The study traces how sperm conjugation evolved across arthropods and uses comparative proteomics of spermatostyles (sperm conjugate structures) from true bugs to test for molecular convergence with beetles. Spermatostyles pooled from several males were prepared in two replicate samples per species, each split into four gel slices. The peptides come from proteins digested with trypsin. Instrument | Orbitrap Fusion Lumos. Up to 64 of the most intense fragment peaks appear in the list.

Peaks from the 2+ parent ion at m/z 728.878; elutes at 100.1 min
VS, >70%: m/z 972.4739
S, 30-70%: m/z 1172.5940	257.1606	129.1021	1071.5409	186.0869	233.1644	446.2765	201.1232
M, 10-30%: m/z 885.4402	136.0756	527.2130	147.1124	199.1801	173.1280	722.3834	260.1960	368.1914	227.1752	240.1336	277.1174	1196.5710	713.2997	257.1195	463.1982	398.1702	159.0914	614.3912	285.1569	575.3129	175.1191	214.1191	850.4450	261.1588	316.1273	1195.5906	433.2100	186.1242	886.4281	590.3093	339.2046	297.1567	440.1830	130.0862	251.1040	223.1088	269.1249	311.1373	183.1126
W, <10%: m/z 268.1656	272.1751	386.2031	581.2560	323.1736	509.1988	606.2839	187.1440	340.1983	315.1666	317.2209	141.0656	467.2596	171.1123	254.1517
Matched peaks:
m/z 147.1124: y1+ +K
m/z 260.1960: y2+ +L
m/z 446.2765: y3+ +W
m/z 575.3129: y4+ +E
m/z 722.3834: y5+ +F
m/z 885.4402: y6+ +Y
m/z 972.4739: y7+ +S
m/z 1071.5409: y8+ +V
m/z 1172.5940: y9+ +T
m/z 186.0869: b3+ +AGG
m/z 285.1569: b4+ +V
m/z 386.2031: b5+ +T
m/z 129.1021: y1-H2O+
m/z 130.0862: y1-NH3+
m/z 368.1914: b5-H2O+
m/z 467.2596: b6-H2O+
m/z 257.1606: a4+
m/z 173.1280: internal-VT-CO
m/z 183.1126: internal-VT-H2O
m/z 201.1232: internal-VT
m/z 214.1191: internal-GGV
m/z 223.1088: internal-SY-CO
m/z 251.1040: internal-SY
m/z 277.1174: internal-FE
m/z 311.1373: internal-YF
m/z 315.1666: internal-GGVT
m/z 316.1273: internal-EW
m/z 398.1702: internal-SYF
m/z 440.1830: internal-YFE
m/z 463.1982: internal-FEW
m/z 527.2130: internal-SYFE
m/z 136.0756: Y immonium
m/z 159.0914: W immonium
Rank 1: AGGVTVSYFEWLK (secure)
Monoisotopic mass: 1455.7398 Da
Explained intensity: 68%
Bonds covered: 10 of 12
Residues the ladder does not order: A1-G3